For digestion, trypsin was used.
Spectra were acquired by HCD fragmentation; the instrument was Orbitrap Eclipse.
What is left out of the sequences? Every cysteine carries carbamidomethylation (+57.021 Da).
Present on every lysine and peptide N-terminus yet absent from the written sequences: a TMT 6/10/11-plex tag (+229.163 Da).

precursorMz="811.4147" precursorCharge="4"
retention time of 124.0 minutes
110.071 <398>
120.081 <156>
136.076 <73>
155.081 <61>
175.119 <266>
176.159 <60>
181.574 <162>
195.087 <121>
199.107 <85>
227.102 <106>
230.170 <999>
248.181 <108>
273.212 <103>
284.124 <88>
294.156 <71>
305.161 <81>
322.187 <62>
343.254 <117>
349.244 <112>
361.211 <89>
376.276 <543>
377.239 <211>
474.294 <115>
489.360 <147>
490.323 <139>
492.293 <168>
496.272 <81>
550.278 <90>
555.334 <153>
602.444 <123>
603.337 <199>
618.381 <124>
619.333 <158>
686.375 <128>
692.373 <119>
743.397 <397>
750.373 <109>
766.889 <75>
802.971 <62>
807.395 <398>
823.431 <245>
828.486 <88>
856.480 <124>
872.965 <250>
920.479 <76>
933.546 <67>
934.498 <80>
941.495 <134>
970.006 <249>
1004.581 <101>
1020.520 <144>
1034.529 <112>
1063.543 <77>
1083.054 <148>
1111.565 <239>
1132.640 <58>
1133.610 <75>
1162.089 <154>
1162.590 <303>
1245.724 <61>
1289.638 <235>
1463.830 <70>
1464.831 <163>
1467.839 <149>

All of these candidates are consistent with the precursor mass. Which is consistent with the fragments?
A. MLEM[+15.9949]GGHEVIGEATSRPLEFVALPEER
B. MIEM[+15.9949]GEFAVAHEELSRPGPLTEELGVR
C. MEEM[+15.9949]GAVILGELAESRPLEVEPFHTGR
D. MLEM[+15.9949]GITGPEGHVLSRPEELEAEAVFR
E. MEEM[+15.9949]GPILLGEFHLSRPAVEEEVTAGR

D (MLEM[+15.9949]GITGPEGHVLSRPEELEAEAVFR).

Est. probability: 0.98
Fragment annotation: [(175.119, "y1+"), (322.187, "y2+"), (492.293, "y4+"), (692.373, "y6+"), (934.498, "y8+"), (1063.543, "y9+"), (1289.638, "y11+"), (766.889, "y13++"), (823.431, "y14++"), (872.965, "y15++"), (941.495, "y16++"), (970.006, "y17++"), (1034.529, "y18++"), (1083.054, "y19++"), (1111.565, "y20++"), (1162.089, "y21++"), (361.211, "b1+"), (474.294, "b2+"), (603.337, "b3+"), (750.373, "b4+"), (807.395, "b5+"), (920.479, "b6+"), (305.161, "y2-NH3+"), (686.375, "b4-CH4SO+"), (743.397, "b5-CH4SO+"), (856.480, "b6-CH4SO+"), (155.081, "internal GP"), (195.087, "internal GH"), (199.107, "internal PE-CO"), (227.102, "internal PE"), (284.124, "internal GPE"), (294.156, "internal GHV"), (110.071, "imm(H)"), (120.081, "imm(F)"), (230.170, "whole tag"), (1162.590, "y21++ M+1")]